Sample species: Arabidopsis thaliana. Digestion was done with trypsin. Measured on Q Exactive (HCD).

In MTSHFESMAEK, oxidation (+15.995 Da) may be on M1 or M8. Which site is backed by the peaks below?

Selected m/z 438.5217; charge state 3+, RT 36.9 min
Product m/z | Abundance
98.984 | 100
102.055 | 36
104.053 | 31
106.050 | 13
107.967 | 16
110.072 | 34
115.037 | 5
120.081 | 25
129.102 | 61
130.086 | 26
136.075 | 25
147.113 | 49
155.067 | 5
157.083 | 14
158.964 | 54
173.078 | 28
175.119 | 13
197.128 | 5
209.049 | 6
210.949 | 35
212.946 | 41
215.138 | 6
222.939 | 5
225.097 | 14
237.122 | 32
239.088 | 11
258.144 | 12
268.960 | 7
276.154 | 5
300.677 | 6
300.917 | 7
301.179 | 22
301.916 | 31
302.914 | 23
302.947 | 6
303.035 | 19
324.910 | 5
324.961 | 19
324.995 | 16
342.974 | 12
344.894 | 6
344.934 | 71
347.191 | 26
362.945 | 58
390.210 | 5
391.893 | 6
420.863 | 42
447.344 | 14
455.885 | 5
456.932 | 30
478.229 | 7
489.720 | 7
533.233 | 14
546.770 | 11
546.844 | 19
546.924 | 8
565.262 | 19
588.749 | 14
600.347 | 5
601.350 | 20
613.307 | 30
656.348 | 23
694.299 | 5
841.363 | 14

Result: site M1, M(ox)TSHFESMAEK. Agreement with y9++ at 533.233, y5 at 565.262 and y7 at 841.363 is found for M1 but not for M8.

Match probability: 99%
Assigned peaks: 102.055 -> immonium E, 104.053 -> immonium M, 110.072 -> immonium H, 120.081 -> immonium F, 129.102 -> y1-H2O, 130.086 -> y1-NH3, 147.113 -> y1, 258.144 -> y2-H2O, 276.154 -> y2, 347.191 -> y3, 478.229 -> y4, 489.720 -> y8++, 533.233 -> y9++, 565.262 -> y5, 694.299 -> y6, 841.363 -> y7